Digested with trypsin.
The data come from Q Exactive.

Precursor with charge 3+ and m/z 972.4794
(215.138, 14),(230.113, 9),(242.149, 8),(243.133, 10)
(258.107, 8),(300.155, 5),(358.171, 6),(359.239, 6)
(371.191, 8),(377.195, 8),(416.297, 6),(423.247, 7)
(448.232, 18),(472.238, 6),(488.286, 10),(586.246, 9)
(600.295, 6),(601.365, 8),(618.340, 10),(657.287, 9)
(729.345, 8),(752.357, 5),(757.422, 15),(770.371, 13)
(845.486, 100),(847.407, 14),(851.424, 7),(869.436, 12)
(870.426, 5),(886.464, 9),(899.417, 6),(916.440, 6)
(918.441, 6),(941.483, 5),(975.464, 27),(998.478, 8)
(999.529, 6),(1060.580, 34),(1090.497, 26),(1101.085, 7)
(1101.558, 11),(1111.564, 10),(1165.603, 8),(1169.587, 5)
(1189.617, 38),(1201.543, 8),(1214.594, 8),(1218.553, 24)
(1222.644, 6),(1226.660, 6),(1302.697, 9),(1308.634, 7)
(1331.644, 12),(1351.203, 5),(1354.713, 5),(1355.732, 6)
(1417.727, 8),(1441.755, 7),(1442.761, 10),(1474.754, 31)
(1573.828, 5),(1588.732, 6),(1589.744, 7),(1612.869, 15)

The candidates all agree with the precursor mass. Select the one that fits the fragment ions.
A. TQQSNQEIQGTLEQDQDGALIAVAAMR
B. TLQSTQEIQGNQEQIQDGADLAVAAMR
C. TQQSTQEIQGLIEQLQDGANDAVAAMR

Selected: C, TQQSTQEIQGLIEQLQDGANDAVAAMR.

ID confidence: almost certain, 99%
Matched peaks:
y3 +AMR	377.195
y4 +A	448.232
y6 +AV	618.340
y8 +ND	847.407
y9 +A	918.441
y10 +G	975.464
y11 +D	1090.497
y12 +Q	1218.553
y13 +L	1331.644
y15 +EQ	1588.732
y16++ +I	851.424
b2 +TQ	230.113
b3 +Q	358.171
b8	916.440
b11 +QGL	1214.594
y12-NH3	1201.543
b6-NH3	657.287
b8-NH3	899.417
AVA internal	242.149
QEI internal	371.191
y15 isotope	1589.744
Probably co-isolated: TLADALEGADVFVGLSGANLLEPEDLKR (3+), giving b2 215.138, y3 416.297, b5 472.238, y6 757.422, y7 886.464, y13 1441.755